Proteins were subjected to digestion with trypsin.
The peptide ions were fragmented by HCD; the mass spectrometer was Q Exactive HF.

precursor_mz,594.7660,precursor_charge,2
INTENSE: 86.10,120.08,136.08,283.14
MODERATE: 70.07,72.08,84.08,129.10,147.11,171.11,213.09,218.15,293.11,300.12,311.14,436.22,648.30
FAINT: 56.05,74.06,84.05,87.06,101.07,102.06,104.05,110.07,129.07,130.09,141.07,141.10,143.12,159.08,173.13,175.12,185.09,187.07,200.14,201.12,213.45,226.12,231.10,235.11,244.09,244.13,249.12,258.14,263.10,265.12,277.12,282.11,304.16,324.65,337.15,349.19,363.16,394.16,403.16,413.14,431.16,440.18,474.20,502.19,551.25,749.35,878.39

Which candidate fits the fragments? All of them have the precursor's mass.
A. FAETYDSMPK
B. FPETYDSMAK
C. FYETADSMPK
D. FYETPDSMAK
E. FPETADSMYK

The answer is D. How many b and y ions match? 1 for A, 5 for B, 7 for C, 11 for D and 1 for E.

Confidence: 0.99
Ions assigned:
mz,ion
120.08,imm(F)
283.14,a2
136.08,imm(Y)
648.30,y6
311.14,b2
70.07,imm(P)
84.08,imm(K-17)
129.10,y1-18
436.22,y4
213.09,int(PD)
147.11,y1
218.15,y2
293.11,int(YE)
300.12,int(PDS)
749.35,y7
102.06,imm(E)
265.12,int(YE-28)
130.09,y1-17
349.19,y3
84.05,imm(E-18)
282.11,int(PDS-18)
502.19,int(PDSMA)
185.09,int(PD-28)
440.18,b3
431.16,int(PDSM)
231.10,int(ET)
394.16,int(YET)
104.05,imm(M)
201.12,y2-17
878.39,y8
74.06,imm(T)
551.25,y5
324.65,y6^2
200.14,y2-18